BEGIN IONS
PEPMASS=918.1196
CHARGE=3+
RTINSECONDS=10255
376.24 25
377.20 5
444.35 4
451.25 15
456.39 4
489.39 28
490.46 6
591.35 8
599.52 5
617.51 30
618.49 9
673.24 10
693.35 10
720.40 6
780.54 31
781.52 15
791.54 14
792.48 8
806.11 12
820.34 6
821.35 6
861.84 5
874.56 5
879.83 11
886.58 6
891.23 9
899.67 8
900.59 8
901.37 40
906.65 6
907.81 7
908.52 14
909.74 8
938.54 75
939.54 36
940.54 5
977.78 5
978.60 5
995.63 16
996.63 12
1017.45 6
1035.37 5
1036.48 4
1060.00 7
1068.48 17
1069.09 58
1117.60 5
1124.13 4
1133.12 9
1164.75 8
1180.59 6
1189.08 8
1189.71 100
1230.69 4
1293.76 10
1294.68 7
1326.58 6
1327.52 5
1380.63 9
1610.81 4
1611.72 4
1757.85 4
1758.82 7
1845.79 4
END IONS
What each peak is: 376.24: y1 +K[+229.1629] | 489.39: y2 +L | 617.51: y3 +Q | 780.54: y4 +Y | 995.63: y6 +SQ | 444.35: b2 +[+229.1629]-TL | 591.35: b3 +F | 720.40: b4 +E | 791.54: b5 +A | 938.54: b6 +M[+15.9949] | 1164.75: b8 +PE | 1293.76: b9 +E | 1380.63: b10 +S | 1610.81: b12 +DD | 806.11: b12 2+ | 1757.85: b13 +F | 879.83: b13 2+ | 1068.48: b16 2+ +SQY | 1189.08: b18 2+ +QL | 599.52: y3-H2O | 377.20: y1 M+1 | 490.46: y2 M+1 | 618.49: y3 M+1 | 781.52: y4 M+1 | 792.48: b5 M+1 | 939.54: b6 M+1 | 996.63: y6 M+1 | 1294.68: b9 M+1 | 1611.72: b12 M+1
Leading candidate: [+229.1629]-TLFEAM[+15.9949]PEESDDFSQYQLK[+229.1629]
Match confidence: secure, 99%
Close rivals: none in contention
Modifications: a TMT 6/10/11-plex tag on the N-terminus, oxidation on M6 and a TMT 6/10/11-plex tag on K19 | Chemical formula: C117[13C]8H188N24[15N]2O41S | Precursor error: +0.5 ppm | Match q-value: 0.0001 | Protein: DNA excision repair protein ERCC-5 (ERCC5, P28715) | Protein positions: 217-235 | Measured neutral mass: 2751.337 Da | Stretches of unproven order: T1-L2, P7-E8, S14-Q15

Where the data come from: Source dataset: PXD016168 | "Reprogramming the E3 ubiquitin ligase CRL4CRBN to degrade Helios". The analysed material came from Homo sapiens. Sample details: run type: fraction series; strain: Jurkat; material: cells; health: T-cell acute lymphoblastic leukemia cell line; time: 4 hours; tmt channels: vehicle (DMSO) x3, ALV1 1 µM, ALV2 1 µM; fraction: 14. Peptides were produced with trypsin as the protease. For these measurements the instrument was Orbitrap Fusion Lumos and fragmentation was done by CID. MS2 resolution: low (0.5 m/z tolerance).